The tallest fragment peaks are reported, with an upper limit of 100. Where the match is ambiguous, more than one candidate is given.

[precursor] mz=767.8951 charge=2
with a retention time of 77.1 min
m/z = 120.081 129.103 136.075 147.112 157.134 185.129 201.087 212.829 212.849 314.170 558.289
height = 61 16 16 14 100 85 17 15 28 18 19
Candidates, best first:
* IAEFTASGTVYTFK	0.90
Modifications: none
Calculated mass: 1533.7715 Da
Mass error: +2.7 ppm
Intensity explained: 89%
Measured neutral mass: 1533.776 Da
Fragment annotation:
- immonium F, 120.08
- y1-H2O, 129.10
- immonium Y, 136.08
- y1, 147.11
- a2, 157.13
- b2, 185.13
- int AE, 201.09
- b3, 314.17
- y4, 558.29

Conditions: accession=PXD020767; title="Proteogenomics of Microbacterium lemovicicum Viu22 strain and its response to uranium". The sample derives from Microbacterium sp. LEw-1055. Sample conditions: strain: Viu22. Peptides were generated by digestion with trypsin. Source instrument: Q Exactive HF.